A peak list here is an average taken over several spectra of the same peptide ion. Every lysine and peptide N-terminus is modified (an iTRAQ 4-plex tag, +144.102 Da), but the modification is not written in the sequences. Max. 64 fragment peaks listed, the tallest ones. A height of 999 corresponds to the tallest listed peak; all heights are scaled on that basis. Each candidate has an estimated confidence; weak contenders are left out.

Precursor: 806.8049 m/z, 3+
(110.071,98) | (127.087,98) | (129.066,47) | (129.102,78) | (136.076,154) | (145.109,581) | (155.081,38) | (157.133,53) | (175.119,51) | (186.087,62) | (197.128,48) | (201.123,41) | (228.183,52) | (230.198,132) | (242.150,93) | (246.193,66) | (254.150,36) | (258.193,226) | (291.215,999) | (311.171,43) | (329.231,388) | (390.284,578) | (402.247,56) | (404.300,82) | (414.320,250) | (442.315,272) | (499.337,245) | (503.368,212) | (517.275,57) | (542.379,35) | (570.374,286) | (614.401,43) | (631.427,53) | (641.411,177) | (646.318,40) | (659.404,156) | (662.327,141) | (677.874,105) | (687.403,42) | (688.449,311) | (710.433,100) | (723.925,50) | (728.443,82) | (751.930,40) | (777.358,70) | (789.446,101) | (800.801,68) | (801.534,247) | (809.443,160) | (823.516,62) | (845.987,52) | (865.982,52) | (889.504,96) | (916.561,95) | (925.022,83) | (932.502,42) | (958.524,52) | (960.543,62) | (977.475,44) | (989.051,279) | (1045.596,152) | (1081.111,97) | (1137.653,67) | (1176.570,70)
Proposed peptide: IAIGAASIMEKEDIGQIVK
ID confidence: very strong, 99%
Calculated mass: 2417.3929 Da
Matched intensity: 85%
Protein's organism: Plasmodium falciparum
Order taken from the database: none
Assigned peaks: 291.215 (y1) | 390.284 (y2) | 503.368 (y3) | 631.427 (y4) | 688.449 (y5) | 801.534 (y6) | 916.561 (y7) | 1045.596 (y8) | 659.404 (y9++) | 723.925 (y10++) | 789.446 (y11++) | 845.987 (y12++) | 889.504 (y13++) | 925.022 (y14++) | 960.543 (y15++) | 989.051 (y16++) | 1081.111 (y18++) | 258.193 (b1) | 329.231 (b2) | 442.315 (b3) | 499.337 (b4) | 570.374 (b5) | 641.411 (b6) | 728.443 (b7) | 687.403 (b11++) | 751.930 (b12++) | 809.443 (b13++) | 865.982 (b14++) | 958.524 (b16++) | 614.401 (y4-NH3) | 710.433 (b7-H2O) | 823.516 (b8-H2O) | 230.198 (a1) | 414.320 (a3) | 542.379 (a5) | 800.801 (parent-H2O+++) | 129.066 (int GA) | 186.087 (int GQ) | 201.123 (int SI) | 242.150 (int QI) | 402.247 (int EK) | 517.275 (int KED) | 646.318 (int EKED) | 662.327 (int MEKE) | 145.109 (whole tag)

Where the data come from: Organism of origin: Plasmodium falciparum. Which fragmentation method? HCD.